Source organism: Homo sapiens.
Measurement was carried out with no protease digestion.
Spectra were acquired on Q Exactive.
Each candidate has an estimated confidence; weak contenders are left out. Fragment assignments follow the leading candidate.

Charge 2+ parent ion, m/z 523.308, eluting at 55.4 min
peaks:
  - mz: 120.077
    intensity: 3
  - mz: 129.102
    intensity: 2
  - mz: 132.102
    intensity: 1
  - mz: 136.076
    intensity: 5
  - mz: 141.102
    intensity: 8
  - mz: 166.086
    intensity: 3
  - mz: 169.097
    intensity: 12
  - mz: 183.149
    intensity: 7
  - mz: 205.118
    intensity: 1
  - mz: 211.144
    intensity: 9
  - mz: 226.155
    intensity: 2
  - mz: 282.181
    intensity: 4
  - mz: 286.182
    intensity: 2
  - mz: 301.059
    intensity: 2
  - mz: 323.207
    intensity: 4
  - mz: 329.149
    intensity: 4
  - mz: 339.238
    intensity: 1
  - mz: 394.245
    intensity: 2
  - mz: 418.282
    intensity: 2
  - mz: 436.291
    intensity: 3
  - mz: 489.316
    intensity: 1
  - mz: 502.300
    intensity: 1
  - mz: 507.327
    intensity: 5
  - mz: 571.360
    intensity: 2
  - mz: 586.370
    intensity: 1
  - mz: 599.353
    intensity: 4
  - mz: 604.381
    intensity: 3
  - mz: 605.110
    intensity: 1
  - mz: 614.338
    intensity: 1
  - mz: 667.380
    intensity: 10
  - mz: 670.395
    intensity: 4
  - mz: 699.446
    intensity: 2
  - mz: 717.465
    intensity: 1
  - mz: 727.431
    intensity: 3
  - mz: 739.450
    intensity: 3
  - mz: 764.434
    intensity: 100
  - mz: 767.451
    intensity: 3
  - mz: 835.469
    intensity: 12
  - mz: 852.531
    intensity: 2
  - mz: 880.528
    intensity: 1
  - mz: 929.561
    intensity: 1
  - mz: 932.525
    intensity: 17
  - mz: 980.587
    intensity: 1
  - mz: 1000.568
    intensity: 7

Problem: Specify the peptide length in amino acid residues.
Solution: 9 residues long.

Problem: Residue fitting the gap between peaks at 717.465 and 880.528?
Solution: The observed gap, 163.063, agrees with the residue mass of tyrosine (Y), 163.063.

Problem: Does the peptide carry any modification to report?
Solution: No modification to report.

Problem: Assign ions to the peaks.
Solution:
  166.086 y1
  329.149 y2
  667.380 y5
  764.434 y6
  835.469 y7
  932.525 y8
  211.144 b2
  282.181 b3
  604.381 b6
  717.465 b7
  880.528 b8
  586.370 b6-18
  183.149 a2
  852.531 a8
  141.102 internal PA-28
  169.097 internal PA
  226.155 internal PK
  323.207 internal PPK
  339.238 internal PKI
  394.245 internal APPK
  436.291 internal PPKI
  502.300 internal PKIY
  599.353 internal PPKIY
  136.076 imm. Y

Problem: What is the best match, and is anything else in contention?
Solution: {"LPAPPKIYF": "99%"}

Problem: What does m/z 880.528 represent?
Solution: Peak m/z 880.528 -> b8: the first 8 residues (LPAPPKIY), charge 1+.